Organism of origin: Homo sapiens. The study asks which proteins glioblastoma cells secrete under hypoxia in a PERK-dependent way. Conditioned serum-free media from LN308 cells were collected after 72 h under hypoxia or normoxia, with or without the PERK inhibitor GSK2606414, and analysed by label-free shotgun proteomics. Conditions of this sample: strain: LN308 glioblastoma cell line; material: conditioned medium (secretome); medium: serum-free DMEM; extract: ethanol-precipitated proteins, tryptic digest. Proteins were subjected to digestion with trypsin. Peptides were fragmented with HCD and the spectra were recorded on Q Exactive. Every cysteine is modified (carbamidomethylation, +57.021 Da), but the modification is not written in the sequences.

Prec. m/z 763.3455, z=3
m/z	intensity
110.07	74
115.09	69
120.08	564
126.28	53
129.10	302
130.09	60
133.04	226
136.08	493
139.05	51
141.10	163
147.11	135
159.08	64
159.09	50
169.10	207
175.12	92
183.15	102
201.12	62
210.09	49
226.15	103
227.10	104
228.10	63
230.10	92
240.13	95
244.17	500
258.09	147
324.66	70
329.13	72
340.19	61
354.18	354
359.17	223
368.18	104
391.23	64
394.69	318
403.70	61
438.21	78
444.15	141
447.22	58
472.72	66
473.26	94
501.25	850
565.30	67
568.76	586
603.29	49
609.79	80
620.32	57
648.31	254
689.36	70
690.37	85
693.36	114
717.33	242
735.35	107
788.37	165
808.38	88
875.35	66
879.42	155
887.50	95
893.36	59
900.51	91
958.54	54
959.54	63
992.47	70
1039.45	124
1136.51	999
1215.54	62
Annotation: y1 +K (147.11) | y2 +P (244.17) | y3 +F (391.23) | y5 +SS (565.30) | y6 +Q (693.36) | y7 +D (808.38) | y8 +A (879.42) | y9 +C (1039.45) | y10 +P (1136.51) | y10++ (568.76) | b2 +[+26.0157]-AA (169.10) | b3 +A (240.13) | b4 +N (354.18) | b5 +F (501.25) | b6 +F (648.31) | b7 +S (735.35) | y1-H2O (129.10) | y1-NH3 (130.09) | y2-H2O (226.15) | b7-H2O (717.33) | b8-H2O (788.37) | a2 (141.10) | a6 (620.32) | internal SA (159.08) | internal PC-CO (230.10) | internal PC (258.09) | internal PCA (329.13) | internal PCAD (444.15) | imm F (120.08) | imm C(cam) (133.04)
Possible peptides:
1. [+26.0157]-AAANFFSASCVPCADQSSFPK, 90%
Theoretical neutral mass: 2287.0038 Da; Mass error: +4.8 ppm; Matched intensity: 69%; Backbone bonds with an ion: 15 of 20; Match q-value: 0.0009; Source protein: Serotransferrin (TF, Q29443); Protein's organism: Bos taurus